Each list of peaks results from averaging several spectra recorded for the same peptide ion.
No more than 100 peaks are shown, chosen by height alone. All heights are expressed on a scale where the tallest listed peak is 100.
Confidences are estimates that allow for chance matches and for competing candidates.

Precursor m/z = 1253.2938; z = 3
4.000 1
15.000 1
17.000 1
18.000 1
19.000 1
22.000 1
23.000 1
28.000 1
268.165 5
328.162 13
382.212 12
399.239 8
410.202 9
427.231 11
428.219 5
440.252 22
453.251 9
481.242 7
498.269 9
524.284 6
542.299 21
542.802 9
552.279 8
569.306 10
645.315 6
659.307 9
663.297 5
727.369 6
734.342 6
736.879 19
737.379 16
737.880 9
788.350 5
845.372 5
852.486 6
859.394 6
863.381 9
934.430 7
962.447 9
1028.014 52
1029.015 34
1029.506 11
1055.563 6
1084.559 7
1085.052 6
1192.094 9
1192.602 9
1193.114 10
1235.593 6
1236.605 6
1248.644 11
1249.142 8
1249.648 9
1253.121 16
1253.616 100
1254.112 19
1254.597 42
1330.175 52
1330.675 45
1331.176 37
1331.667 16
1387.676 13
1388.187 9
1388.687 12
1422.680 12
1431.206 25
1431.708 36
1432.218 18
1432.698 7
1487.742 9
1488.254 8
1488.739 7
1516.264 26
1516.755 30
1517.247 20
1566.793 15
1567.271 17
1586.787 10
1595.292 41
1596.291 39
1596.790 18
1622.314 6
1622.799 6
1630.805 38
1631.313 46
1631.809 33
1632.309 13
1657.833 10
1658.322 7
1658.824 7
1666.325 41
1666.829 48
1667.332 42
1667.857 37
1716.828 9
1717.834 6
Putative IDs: {"GGVNVAAGTGISN(deam)YINTIPVEEQPEYPGNLELERR": "fairly confident"}
Mods: deamidation on N13; Molecular formula: C163H257N45O57; Protein match: Pyruvate dehydrogenase E1 component (aceE, P0AFG8); Position in protein: 47-81; Organism: Escherichia coli; Order not fixed by the main ion series: G1-N4, N16-T17, P19-Q23, P24-Y26, P27-R35
Ions assigned:
y17²⁺ 1028.01
y22²⁺ 1330.18
y30²⁺+i 1666.83
y29²⁺+i 1631.31
y22²⁺+i 1330.68
y30²⁺+2i 1667.33
y30²⁺ 1666.33
y28²⁺ 1595.29
y29²⁺ 1630.81
y30²⁺+3i 1667.86
y22²⁺+2i 1331.18
y24²⁺+i 1431.71
y29²⁺+2i 1631.81
y26²⁺+i 1516.76
y26²⁺ 1516.26
y24²⁺ 1431.21
y9²⁺ 542.30
y26²⁺+2i 1517.25
y12²⁺ 736.88
y24²⁺+2i 1432.22
y27²⁺+i 1567.27
y12²⁺+i 737.38
y22²⁺+3i 1331.67
y27²⁺ 1566.79
y29²⁺+3i 1632.31
b4 328.16
y23²⁺ 1387.68
y24-NH3²⁺ 1422.68
y23²⁺+2i 1388.69
int(PGNL) 382.21
y21²⁺ 1248.64
b5 427.23
b7 569.31
y20²⁺+2i 1193.11
y28-NH3²⁺ 1586.79
y30-NH3²⁺ 1657.83
b5-NH3 410.20
y12²⁺+2i 737.88
y23²⁺+i 1388.19
y20²⁺+i 1192.60
b6 498.27
y9²⁺+i 542.80
y20²⁺ 1192.09
y25²⁺ 1487.74
y21²⁺+2i 1249.65
b7-NH3 552.28
y25²⁺+i 1488.25
y6-H2O²⁺ 399.24
y21²⁺+i 1249.14
y30-NH3²⁺+2i 1658.82
y24²⁺+3i 1432.70
y30-NH3²⁺+i 1658.32
b6-NH3 481.24
y18²⁺ 1084.56
y25²⁺+2i 1488.74
b9 727.37
y29-NH3²⁺ 1622.31
y29-NH3²⁺+i 1622.80
y18²⁺+i 1085.05

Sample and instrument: The sample originates from Escherichia coli. Precursors were fragmented using HCD.